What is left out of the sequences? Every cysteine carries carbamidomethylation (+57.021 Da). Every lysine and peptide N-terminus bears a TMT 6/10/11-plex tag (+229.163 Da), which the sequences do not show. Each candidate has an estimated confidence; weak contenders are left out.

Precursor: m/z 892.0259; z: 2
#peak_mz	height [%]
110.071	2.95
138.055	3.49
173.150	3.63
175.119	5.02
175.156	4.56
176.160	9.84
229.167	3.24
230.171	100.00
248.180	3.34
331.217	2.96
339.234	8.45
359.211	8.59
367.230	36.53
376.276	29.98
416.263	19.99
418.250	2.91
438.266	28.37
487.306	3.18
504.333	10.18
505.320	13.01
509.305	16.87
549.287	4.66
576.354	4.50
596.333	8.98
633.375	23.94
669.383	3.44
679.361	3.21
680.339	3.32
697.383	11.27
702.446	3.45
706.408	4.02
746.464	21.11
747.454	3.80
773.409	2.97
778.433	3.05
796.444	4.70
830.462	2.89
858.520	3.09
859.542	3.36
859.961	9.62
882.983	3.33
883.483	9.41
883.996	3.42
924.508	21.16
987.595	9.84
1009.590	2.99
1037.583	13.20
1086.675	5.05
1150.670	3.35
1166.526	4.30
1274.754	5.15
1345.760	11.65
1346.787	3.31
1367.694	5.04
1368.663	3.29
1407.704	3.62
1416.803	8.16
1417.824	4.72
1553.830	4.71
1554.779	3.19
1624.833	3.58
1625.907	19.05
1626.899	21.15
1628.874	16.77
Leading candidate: HAASTVQILGAEK
Estimated confidence: confident
Mods: only the fixed ones | Chemical formula: C73[13C]8H137N19[15N]2O23 | Calculated monoisotopic mass: 1782.0405 Da | Mass error: -1.8 ppm | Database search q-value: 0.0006 | Order not fixed by the main ion series: none
Assignments: 110.071 is imm. H, 230.171 is intact tag, 339.234 is a1, 367.230 is b1, 376.276 is y1, 438.266 is b2, 487.306 is y2-H2O, 505.320 is y2, 509.305 is b3, 576.354 is y3, 596.333 is b4, 633.375 is y4, 669.383 is a5, 679.361 is b5-H2O, 697.383 is b5, 746.464 is y5, 778.433 is b6-H2O, 796.444 is b6, 859.542 is y6, 924.508 is b7, 987.595 is y7, 1037.583 is b8, 1086.675 is y8, 1150.670 is b9, 1274.754 is y10, 1416.803 is y12

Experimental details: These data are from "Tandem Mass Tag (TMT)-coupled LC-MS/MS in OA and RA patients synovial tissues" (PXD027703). The sample is from Homo sapiens. Conditions of this sample: run type: fraction series; material: synovial tissue; mixed groups: rheumatoid arthritis pools and osteoarthritis pools; extract: high pH reversed-phase peptide fraction. The digestion used trypsin. The mass spectrometer used was Q Exactive, with HCD as the fragmentation method.